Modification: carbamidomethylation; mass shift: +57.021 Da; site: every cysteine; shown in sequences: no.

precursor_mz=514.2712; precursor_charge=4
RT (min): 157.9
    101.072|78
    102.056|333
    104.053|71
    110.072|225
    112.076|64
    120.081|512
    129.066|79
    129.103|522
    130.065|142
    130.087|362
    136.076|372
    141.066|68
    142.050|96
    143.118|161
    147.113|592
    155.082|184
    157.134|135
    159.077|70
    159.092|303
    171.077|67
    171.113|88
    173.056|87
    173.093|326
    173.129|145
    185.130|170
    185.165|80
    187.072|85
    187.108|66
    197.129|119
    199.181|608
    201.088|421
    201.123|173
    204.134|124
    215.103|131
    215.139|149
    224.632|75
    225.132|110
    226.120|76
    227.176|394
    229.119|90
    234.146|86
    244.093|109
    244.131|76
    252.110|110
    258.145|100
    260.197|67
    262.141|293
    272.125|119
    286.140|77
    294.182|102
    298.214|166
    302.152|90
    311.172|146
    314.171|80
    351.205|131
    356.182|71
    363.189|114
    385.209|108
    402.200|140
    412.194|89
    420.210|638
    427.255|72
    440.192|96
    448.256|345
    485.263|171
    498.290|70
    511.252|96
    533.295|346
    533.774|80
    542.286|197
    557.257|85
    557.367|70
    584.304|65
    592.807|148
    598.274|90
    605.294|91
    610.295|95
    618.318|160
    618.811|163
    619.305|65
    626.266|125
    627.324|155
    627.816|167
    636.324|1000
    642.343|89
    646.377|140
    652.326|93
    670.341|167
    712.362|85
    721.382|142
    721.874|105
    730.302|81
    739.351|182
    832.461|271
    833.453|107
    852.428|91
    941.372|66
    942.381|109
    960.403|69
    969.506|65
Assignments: 147.113 is y1 +K | 262.141 is y2 +D | 363.189 is y3 +T | 420.210 is y4 +G | 533.295 is y5 +I | 646.377 is y6 +L | 832.461 is y7 +W | 969.506 is y8 +H | 485.263 is y8++ | 542.286 is y9++ +N | 592.807 is y10++ +T | 636.324 is y11++ +S | 721.382 is y13++ +GL | 227.176 is b2 +IL | 298.214 is b3 +A | 427.255 is b4 +E | 498.290 is b5 +A | 670.341 is b7 +DG | 129.103 is y1-H2O | 130.087 is y1-NH3 | 244.131 is y2-H2O | 173.093 is y3-H2O++ | 402.200 is y4-H2O | 258.145 is y5-H2O++ | 533.774 is y9-NH3++ | 627.324 is y11-H2O++ | 627.816 is y11-NH3++ | 652.326 is b7-H2O | 199.181 is a2 | 642.343 is a7 | 141.066 is internal GT-H2O | 143.118 is internal GL-CO | 157.134 is internal LA-CO | 159.077 is internal GT | 171.113 is internal GL | 173.056 is internal DG | 173.129 is internal LS-CO | 185.130 is internal LA | 187.072 is internal AD | 201.088 is internal AE | 201.123 is internal LS | 244.093 is internal ADG | 252.110 is internal NH | 272.125 is internal AEA | 286.140 is internal DGL | 314.171 is internal LAE | 385.209 is internal LAEA | 440.192 is internal STNH | 102.056 is Imm-E | 110.072 is Imm-H | 159.092 is Imm-W
Proposed peptide: ILAEADGLSTNHWLIGTDK [99%]
Mods: none
Formula: C91H144N24O30
Theoretical neutral mass: 2053.0480 Da
Share of listed intensity explained: 65%
Bonds covered: 17 of 18
Organism: Homo sapiens
Residues the ladder does not order: none

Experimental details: Sample organism: Homo sapiens. Sample conditions: material: colorectal tissue, microdissected cells (FFPE); clinical group: adenoma. The digesting enzyme was trypsin. Fragmentation = HCD.